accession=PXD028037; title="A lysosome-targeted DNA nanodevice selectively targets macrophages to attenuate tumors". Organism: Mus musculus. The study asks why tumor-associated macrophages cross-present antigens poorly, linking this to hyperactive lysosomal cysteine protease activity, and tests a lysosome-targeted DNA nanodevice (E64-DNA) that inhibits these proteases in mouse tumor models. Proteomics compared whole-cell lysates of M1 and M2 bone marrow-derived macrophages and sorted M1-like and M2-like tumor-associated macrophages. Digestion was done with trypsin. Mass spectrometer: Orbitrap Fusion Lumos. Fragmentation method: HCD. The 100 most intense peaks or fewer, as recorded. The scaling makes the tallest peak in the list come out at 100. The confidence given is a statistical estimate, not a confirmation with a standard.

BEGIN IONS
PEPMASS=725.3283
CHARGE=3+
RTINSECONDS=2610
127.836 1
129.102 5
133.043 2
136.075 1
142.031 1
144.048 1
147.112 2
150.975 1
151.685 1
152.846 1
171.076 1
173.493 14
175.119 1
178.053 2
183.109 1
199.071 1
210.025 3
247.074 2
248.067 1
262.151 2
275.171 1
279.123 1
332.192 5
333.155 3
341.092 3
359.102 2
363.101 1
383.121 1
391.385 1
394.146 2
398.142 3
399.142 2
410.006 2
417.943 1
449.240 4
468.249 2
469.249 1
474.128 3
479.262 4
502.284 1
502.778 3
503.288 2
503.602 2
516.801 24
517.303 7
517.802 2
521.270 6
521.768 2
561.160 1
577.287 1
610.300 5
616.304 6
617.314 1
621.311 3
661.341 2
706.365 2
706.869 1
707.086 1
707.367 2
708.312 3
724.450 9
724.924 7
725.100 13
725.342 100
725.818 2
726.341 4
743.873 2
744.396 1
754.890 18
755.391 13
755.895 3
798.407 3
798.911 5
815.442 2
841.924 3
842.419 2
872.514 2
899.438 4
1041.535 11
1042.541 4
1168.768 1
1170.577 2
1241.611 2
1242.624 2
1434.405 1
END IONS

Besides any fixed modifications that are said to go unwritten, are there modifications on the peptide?
Yes (carbamidomethylation on C3).

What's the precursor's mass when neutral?
Neutral mass = 3 × (m/z − 1.00728) = 2172.963 Da.

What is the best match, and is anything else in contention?
ESC[Carbamidomethyl]DSSPGLAEPEAKPQESR
Assignment confidence: near certain

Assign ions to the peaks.
133.043 [imm(C(cam))] | 175.119 [y1] | 199.071 [b2-H2O] | 262.151 [y2] | 359.102 [b3-H2O] | 363.101 [SC[Carbamidomethyl]D internal] | 468.249 [PGLAE internal] | 469.249 [PGLAE internal 13C] | 474.128 [b4-H2O] | 521.270 [y9^2+] | 521.768 [y9^2+ 13C] | 561.160 [b5-H2O] | 616.304 [y5] | 621.311 [y11^2+] | 706.365 [y13^2+] | 706.869 [y13^2+ 13C] | 707.367 [y13^2+ 13C2] | 744.396 [y6] | 754.890 [y14^2+] | 755.391 [y14^2+ 13C] | 755.895 [y14^2+ 13C2] | 798.407 [y15^2+] | 798.911 [y15^2+ 13C] | 815.442 [y7] | 841.924 [y16^2+] | 842.419 [y16^2+ 13C] | 899.438 [y17^2+] | 1041.535 [y9] | 1042.541 [y9 13C] | 1170.577 [y10] | 1241.611 [y11] | 1242.624 [y11 13C]

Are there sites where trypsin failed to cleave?
No site was missed.

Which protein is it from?
Transforming acidic coiled-coil-containing protein 1 (Tacc1, Q6Y685), residues 77 to 96.

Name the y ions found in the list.
y1, y2, y5, y6, y7, y9, y10, y11, y13, y14, y15, y16 and y17.

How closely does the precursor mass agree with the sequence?
The error is +1.7 ppm relative to the theoretical m/z of 725.3271.